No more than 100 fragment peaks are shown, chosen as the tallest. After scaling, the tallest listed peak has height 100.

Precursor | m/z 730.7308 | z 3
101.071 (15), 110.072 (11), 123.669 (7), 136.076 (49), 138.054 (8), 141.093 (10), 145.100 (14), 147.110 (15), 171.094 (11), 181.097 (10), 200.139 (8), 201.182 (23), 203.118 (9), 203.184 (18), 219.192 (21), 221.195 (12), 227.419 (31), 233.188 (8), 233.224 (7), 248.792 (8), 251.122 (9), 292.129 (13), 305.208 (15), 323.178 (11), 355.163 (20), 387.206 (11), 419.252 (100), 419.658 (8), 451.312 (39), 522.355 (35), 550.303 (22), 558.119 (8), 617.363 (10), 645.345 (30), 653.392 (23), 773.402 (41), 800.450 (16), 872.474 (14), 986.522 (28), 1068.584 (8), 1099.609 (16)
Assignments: 451.31 y1, 522.36 y2, 653.39 y3, 800.45 y4, 419.25 b1, 645.35 b3, 773.40 b4, 872.47 b5, 986.52 b6, 1099.61 b7, 617.36 a3, 292.13 internal YQ, 101.07 immonium Q, 136.08 immonium Y
Candidate sequences: {"(itraq8)-NPEQVNLYQFMAK(itraq8)": 0.99}
Modifications: an iTRAQ 8-plex tag on the N-terminus and an iTRAQ 8-plex tag on K13; Elemental formula: C85[13C]14H156N24[15N]2O27S; Matched intensity: 56%; Backbone bonds with an ion: 10 of 12; Protein match: Methionine--tRNA ligase, cytoplasmic (MARS1, A0A8C2S5D8); Protein positions: 542-554; Neutral mass: 2189.171 Da

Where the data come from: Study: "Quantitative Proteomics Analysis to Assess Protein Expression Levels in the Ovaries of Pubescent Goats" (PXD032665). The origin of the sample is Capra hircus. Sample details: strain: Anhui white goat; material: ovary; itraq mix: prepubertal and pubertal ovaries. The digesting enzyme was trypsin. The experiment used Q Exactive HF as its mass spectrometer.